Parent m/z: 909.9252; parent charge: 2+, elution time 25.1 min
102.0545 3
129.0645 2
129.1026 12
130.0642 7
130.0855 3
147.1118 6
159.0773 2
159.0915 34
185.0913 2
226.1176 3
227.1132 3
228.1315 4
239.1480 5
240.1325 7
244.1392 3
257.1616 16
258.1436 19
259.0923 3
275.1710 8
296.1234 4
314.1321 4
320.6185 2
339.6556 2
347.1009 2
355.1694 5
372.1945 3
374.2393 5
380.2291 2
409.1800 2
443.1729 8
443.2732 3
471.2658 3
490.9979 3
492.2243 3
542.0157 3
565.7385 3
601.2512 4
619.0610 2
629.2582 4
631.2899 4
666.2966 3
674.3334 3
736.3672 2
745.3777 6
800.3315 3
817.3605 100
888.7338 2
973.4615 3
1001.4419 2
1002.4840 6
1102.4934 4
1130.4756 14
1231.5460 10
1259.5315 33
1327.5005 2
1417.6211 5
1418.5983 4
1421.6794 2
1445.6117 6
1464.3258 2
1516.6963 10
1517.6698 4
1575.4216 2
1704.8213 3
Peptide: SRQVC[+57.0215]ADPSEEWVQK (99%)
Elemental formula: C76H119N23O27S
Precursor error: -0.4 ppm
Intensity explained: 75%
Bond coverage: 11 of 14
Measured neutral mass: 1817.836 Da
Fragment assignments: 102.0545: immonium E, 129.1026: y(1)-H2O, 130.0855: y(1)-NH3, 147.1118: y(1), 159.0915: immonium W, 185.0913: internal PS, 227.1132: b(2)-NH3, 228.1315: internal QV, 244.1392: b(2), 257.1616: y(2)-H2O, 258.1436: y(2)-NH3, 259.0923: internal EE, 275.1710: y(2), 296.1234: internal PSE-H2O, 314.1321: internal PSE, 347.1009: internal C[+57.0215]AD, 355.1694: b(3)-NH3, 372.1945: b(3), 374.2393: y(3), 409.1800: b(7) 2+, 443.1729: internal PSEE, 443.2732: a(4), 471.2658: b(4), 492.2243: b(9)-H2O 2+, 565.7385: b(10) 2+, 629.2582: internal PSEEW, 631.2899: b(5), 800.3315: b(7)-NH3, 817.3605: b(7), 1001.4419: b(9), 1002.4840: y(8), 1102.4934: a(10), 1130.4756: b(10), 1259.5315: b(11), 1445.6117: b(12)

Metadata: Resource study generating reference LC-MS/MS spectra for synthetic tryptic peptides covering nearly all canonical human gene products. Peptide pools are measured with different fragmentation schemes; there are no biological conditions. Conditions of this sample: run type: standard. Fragmentation type: HCD. Source: synthetic peptides.